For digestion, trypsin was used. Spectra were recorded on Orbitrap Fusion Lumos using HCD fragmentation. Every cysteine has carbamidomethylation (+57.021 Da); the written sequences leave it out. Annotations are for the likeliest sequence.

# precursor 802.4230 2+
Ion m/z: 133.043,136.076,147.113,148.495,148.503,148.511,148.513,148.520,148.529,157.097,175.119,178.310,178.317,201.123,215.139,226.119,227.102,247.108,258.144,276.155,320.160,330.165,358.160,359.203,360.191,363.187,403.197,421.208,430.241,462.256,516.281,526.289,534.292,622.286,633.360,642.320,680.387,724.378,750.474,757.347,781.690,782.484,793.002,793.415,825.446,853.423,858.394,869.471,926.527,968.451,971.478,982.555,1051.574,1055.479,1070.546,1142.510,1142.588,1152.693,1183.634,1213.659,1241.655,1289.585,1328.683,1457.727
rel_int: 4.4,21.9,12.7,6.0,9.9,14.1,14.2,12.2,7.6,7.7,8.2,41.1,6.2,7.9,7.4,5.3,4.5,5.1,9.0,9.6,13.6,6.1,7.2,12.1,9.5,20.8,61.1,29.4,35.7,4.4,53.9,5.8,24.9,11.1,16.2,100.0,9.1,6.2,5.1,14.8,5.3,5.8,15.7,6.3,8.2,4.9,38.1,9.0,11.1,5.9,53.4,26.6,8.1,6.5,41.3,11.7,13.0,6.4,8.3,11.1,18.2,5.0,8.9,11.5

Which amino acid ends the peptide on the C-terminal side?
That is lysine (K).

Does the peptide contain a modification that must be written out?
Yes. Modification entry: acetylation on the N-terminus.

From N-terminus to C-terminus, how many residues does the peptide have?
Length: 13 residues.

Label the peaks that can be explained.
147.11 = y1, 276.16 = y2, 363.19 = y3, 462.26 = y4, 622.29 = y5, 680.39 = y11²⁺, 358.16 = b3, 869.47 = b7, 982.56 = b8, 1142.59 = b9, 1241.66 = b10, 1328.68 = b11, 1457.73 = b12, 258.14 = y2-H2O, 330.17 = a3, 1213.66 = a10, 793.42 = p-H2O²⁺, 133.04 = imm C(cam)

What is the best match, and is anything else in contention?
- (+42.01)-SDILRELLCVSEK (prob. 99%)

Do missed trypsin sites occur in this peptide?
1: after R5.

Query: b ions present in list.
b3, b7, b8, b9, b10, b11 and b12.